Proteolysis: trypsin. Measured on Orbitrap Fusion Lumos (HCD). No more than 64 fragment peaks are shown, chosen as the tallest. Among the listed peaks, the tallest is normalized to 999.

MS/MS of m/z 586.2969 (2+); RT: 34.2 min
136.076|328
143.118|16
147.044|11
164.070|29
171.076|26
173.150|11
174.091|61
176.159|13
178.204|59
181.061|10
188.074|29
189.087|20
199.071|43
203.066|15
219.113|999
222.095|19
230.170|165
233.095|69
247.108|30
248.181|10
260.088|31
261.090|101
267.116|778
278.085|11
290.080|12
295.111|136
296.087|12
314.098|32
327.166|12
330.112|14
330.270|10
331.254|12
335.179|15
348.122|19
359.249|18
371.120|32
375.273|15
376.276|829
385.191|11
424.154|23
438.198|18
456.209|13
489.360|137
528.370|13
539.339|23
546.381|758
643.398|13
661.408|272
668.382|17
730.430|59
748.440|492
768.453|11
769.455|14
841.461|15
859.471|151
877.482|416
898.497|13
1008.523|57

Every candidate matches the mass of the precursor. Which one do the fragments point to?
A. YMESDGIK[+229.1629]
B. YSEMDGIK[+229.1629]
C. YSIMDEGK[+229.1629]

Choose A, YMESDGIK[+229.1629]. Count the b and y ions that match: 9 for A, 5 for B and 2 for C.

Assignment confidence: almost certain, 99%
Fragment annotation: imm Y (136.076); SD internal (203.066); cleaved tag (230.170); ME-CO internal (233.095); SDG internal (260.088); ME internal (261.090); a2 (267.116); b2 (295.111); MES-H2O internal (330.112); MES internal (348.122); y1-NH3 (359.249); y1 (376.276); b3 (424.154); y2 (489.360); y3-H2O (528.370); y3 (546.381); y4-H2O (643.398); y4 (661.408); y5-H2O (730.430); y5 (748.440); y6-H2O (859.471); y6 (877.482); y7 (1008.523)